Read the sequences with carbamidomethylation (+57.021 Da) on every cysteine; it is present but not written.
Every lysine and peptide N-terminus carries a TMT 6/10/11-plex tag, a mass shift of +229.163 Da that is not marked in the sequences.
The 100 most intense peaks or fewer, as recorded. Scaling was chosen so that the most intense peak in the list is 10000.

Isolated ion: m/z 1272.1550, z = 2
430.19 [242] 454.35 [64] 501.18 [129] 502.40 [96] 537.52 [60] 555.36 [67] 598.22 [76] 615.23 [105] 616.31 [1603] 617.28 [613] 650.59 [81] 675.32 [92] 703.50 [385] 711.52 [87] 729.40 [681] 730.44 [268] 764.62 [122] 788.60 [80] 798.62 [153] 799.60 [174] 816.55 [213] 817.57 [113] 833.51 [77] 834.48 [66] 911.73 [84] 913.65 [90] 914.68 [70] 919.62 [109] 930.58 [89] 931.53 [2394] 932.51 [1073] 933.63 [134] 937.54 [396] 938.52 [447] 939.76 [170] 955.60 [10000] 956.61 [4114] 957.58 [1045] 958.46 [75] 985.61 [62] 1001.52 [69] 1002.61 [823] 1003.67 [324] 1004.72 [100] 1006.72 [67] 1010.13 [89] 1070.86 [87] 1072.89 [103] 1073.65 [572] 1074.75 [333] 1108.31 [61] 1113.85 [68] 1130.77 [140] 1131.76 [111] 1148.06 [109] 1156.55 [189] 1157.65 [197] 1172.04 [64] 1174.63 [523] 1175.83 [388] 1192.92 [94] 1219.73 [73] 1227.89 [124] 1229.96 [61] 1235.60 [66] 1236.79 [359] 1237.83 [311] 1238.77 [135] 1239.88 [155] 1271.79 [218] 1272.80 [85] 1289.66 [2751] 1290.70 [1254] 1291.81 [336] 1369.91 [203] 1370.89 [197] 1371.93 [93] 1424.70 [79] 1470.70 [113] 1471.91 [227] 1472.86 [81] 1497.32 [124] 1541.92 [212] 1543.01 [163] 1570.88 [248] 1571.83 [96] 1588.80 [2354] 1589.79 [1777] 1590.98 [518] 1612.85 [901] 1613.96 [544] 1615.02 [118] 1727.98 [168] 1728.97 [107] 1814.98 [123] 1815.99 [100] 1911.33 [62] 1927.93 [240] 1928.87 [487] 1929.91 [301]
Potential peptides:
- SLADSLDAATDPSDPELNTLLR 95%
Chemical formula: C105[13C]4H180N27[15N]O41 | Calculated mass: 2542.2965 Da | Share of listed intensity explained: 78% | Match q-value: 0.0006 | Precursor neutral mass: 2542.295 Da | Residues whose order the peaks leave open: S1-L2, A3-S5, P12-D14, P15-E16, L17-R22
Fragment annotation: 729.40 [y6], 955.60 [y8], 1541.92 [y14], 1612.85 [y15], 430.19 [b2], 703.50 [b5], 816.55 [b6], 931.53 [b7], 1002.61 [b8], 1073.65 [b9], 1174.63 [b10], 1289.66 [b11], 1588.80 [b14], 937.54 [y8-H2O], 938.52 [y8-NH3], 1236.79 [y11-H2O], 1570.88 [b14-H2O], 616.31 [y5 or b4], 730.44 [y6 M+1], 817.57 [b6 M+1], 932.51 [b7 M+1], 956.61 [y8 M+1], 1003.67 [b8 M+1], 1074.75 [b9 M+1], 1175.83 [b10 M+1], 1237.83 [y11-H2O M+1], 1290.70 [b11 M+1], 1543.01 [y14 M+1], 1571.83 [b14-H2O M+1], 1589.79 [b14 M+1], 1613.96 [y15 M+1]

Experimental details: Sample from Pelagomonas calceolata. Experimental condition: strain: CCMP1756; material: cells; medium: Aquil synthetic seawater; mixed conditions: iron replete, deplete and resupply at high and low light, day and night, plus pooled reference; fraction: 4. Proteins were cut into peptides with trypsin. Instrument and fragmentation method: LTQ Orbitrap Velos, CID. Fragment masses are of low resolution, good to about 0.5 m/z.